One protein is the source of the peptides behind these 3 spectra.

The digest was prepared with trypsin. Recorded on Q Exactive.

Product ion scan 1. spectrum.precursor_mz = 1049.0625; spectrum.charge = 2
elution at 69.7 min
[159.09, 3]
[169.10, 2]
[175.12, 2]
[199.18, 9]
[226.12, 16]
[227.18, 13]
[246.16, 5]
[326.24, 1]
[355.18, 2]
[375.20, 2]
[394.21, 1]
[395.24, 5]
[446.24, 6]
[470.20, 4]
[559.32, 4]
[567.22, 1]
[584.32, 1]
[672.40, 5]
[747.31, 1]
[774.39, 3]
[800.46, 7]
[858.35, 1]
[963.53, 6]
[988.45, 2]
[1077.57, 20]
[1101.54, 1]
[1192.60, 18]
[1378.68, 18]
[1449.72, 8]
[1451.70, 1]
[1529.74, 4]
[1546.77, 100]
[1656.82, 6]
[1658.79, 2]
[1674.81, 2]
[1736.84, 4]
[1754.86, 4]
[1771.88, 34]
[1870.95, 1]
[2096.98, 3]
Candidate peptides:
#1 LIVPQPAWDNYQLIAEAR	99%
Annotation: y13 (1546.77); y15 (1771.88); y9 (1077.57); y11 (1378.68); y10 (1192.60); int PQ (226.12); b2 (227.18); a2 (199.18); y12 (1449.72); y7 (800.46); y8 (963.53); y4 (446.24); y14-H2O (1656.82); y2 (246.16); y6 (672.40); int PAWD (470.20); y5 (559.32); y13-NH3 (1529.74); y15-NH3 (1754.86); immonium W (159.09); int PA (169.10); int PAW (355.18); y1 (175.12); y3 (375.20); int PQPA (394.21); int PAWDNY (747.31); b3 (326.24); y16 (1870.95)

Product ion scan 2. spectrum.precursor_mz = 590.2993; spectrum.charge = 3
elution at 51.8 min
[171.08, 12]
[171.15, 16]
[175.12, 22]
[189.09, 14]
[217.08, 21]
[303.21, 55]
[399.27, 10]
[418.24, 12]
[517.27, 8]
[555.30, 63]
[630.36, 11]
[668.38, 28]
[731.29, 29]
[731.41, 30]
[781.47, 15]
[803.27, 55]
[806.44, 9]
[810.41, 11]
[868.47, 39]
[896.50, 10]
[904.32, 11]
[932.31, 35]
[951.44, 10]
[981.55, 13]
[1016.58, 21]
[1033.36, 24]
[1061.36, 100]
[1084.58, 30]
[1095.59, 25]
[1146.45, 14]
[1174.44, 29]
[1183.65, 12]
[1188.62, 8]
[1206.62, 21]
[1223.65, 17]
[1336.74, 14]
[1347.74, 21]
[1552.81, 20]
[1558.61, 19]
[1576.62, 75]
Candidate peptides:
#1 TDSEIQNLHTLLNDR	99%
Annotation: y7 (868.47); y6 (731.41); y9 (1095.59); y1 (175.12); b2 (217.08); y10-NH3 (1206.62); y13 (1552.81); y10 (1223.65); a2 (189.09); y11 (1336.74); y8 (981.55); y5 (630.36); y4 (517.27)

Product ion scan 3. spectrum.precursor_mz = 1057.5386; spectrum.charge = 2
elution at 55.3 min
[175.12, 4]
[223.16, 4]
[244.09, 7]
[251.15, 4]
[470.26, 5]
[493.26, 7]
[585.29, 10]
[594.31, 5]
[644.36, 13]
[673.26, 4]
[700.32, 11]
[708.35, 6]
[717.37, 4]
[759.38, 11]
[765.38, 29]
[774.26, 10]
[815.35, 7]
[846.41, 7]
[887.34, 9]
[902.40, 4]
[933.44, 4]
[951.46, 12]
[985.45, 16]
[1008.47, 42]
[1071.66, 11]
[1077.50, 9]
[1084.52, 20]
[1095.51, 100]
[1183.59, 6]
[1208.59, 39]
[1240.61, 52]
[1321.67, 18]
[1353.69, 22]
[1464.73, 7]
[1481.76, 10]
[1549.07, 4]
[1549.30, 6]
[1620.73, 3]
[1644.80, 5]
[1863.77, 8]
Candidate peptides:
#1 LLNEYQIGVVAVDDC(+57.02)HIR	99%
Annotation: y11 (1240.61); y12 (1353.69); y9 (1084.52); y8 (985.45); y5 (700.32); y13 (1481.76); y4 (585.29); y13-NH3 (1464.73); y6 (815.35); y10 (1183.59); b4 (470.26); y1 (175.12)

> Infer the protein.
Aminotransferase class I/II-fold pyridoxal phosphate-dependent enzyme (FUT82_11420, A0A0B7GXY0, Treponema phagedenis).

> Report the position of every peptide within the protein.
LIVPQPAWDNYQLIAEAR (140-157), TDSEIQNLHTLLNDR (330-344), LLNEYQIGVVAVDDCHIR (388-405).

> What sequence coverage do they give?
51 of the 430 residues, or 12%.